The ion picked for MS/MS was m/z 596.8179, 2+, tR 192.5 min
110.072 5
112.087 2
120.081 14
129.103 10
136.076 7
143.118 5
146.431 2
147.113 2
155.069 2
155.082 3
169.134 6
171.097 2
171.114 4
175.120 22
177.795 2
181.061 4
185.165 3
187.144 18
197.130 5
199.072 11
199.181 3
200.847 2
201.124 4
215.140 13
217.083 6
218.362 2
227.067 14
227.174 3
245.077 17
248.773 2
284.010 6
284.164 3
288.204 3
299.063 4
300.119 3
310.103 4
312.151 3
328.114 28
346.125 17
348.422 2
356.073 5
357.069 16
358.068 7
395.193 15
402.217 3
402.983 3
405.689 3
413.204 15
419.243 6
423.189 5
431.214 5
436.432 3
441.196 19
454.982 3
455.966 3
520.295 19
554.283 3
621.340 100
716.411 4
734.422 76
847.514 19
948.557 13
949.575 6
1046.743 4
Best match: EDTLLTTMLR, 99%
Mods: none
Formula: C50H89N13O18S
Calculated mass: 1191.6169 Da
Precursor error: +3.6 ppm
Explained intensity: 66%
Protein match: Ankyrin repeat and SAM domain-containing protein 6 (ANKS6, Q68DC2)
Residues: 532-541
Species: Homo sapiens
Stretches of unproven order: E1-D2
Identified fragments:
110.072 5 unassigned
112.087 2 R-NH3 immonium
120.081 14 unassigned
129.103 10 unassigned
136.076 7 unassigned
143.118 5 unassigned
146.431 2 unassigned
147.113 2 unassigned
155.069 2 unassigned
155.082 3 unassigned
169.134 6 unassigned
171.097 2 unassigned
171.114 4 unassigned
175.120 22 y1
177.795 2 unassigned
181.061 4 unassigned
185.165 3 unassigned
187.144 18 internal-TL-CO
197.130 5 internal-TL-H2O
199.072 11 unassigned
199.181 3 internal-LL-CO
200.847 2 unassigned
201.124 4 unassigned
215.140 13 internal-TL
217.083 6 a2
218.362 2 unassigned
227.067 14 b2-H2O
227.174 3 internal-LL
245.077 17 b2
248.773 2 unassigned
284.010 6 unassigned
284.164 3 unassigned
288.204 3 y2
299.063 4 unassigned
300.119 3 unassigned
310.103 4 unassigned
312.151 3 unassigned
328.114 28 b3-H2O
346.125 17 b3
348.422 2 unassigned
356.073 5 unassigned
357.069 16 unassigned
358.068 7 unassigned
395.193 15 unassigned
402.217 3 y3-NH3
402.983 3 unassigned
405.689 3 unassigned
413.204 15 unassigned
419.243 6 y3
423.189 5 unassigned
431.214 5 unassigned
436.432 3 unassigned
441.196 19 b4-H2O
454.982 3 unassigned
455.966 3 unassigned
520.295 19 y4
554.283 3 b5-H2O
621.340 100 y5
716.411 4 y6-H2O
734.422 76 y6
847.514 19 y7
948.557 13 y8
949.575 6 unassigned
1046.743 4 unassigned

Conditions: Biological source: Homo sapiens. The sample: strain: HEK293T; material: cells; method: Q Exactive, data-dependent MS/MS. Peptides were generated by digestion with trypsin. Fragmentation used: HCD.